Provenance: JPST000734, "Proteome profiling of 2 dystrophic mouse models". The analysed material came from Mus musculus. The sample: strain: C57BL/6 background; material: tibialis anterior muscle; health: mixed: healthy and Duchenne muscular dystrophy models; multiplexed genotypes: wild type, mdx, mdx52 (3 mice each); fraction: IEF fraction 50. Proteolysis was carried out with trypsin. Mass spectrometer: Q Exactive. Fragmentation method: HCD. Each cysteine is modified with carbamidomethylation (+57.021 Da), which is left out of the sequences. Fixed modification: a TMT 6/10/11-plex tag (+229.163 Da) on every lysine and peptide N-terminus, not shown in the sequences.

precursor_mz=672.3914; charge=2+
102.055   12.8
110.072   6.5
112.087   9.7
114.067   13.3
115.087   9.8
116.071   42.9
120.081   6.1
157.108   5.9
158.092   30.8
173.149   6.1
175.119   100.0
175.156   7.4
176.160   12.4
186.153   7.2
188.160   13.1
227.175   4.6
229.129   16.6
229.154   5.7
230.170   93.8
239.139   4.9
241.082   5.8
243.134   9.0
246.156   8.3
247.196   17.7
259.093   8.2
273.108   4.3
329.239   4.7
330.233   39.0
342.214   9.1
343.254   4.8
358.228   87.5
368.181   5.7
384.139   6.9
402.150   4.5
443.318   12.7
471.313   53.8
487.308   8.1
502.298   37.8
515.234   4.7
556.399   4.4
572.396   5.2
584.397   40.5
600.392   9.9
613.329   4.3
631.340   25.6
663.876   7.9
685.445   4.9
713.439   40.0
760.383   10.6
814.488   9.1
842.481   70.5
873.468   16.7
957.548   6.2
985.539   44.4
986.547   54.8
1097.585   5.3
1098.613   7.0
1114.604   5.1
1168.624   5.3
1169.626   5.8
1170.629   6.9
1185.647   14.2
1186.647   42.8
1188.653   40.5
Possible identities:
- QLLEEE[+14.0157]LAR [strong, 90%]
Modifications: methylation on E6 | Calculated mass: 1342.7659 Da | Bonds covered: 8 of 8 | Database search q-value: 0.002 | Neutral mass: 1342.768 Da
Marked peaks:
* 175.119 = y(1)
* 230.170 = whole tag
* 358.228 = b(1)
* 842.481 = b(5)
* 986.547 = y(8)
* 471.313 = b(2)
* 985.539 = b(6)
* 584.397 = b(3)
* 713.439 = b(4)
* 330.233 = a(1)
* 502.298 = y(4)
* 158.092 = y(1)-NH3
* 631.340 = y(5)
* 873.468 = y(7)
* 229.129 = y(2)-NH3
* 102.055 = immonium E
* 443.318 = a(2)
* 760.383 = y(6)
* 112.087 = immonium R-NH3
* 814.488 = a(5)
* 342.214 = y(3)-NH3
* 243.134 = internal-LE
* 246.156 = y(2)
* 259.093 = internal-EE
* 663.876 = parent-NH3^2
* 384.139 = internal-EEE[+14.0157]-H2O
* 957.548 = a(6)
* 157.108 = y(1)-H2O
* 241.082 = internal-EE-H2O
* 685.445 = a(4)
* 515.234 = internal-LEEE[+14.0157]
* 227.175 = internal-LL
* 402.150 = internal-EEE[+14.0157]
* 556.399 = a(3)
* 273.108 = internal-EE[+14.0157]
* 613.329 = y(5)-H2O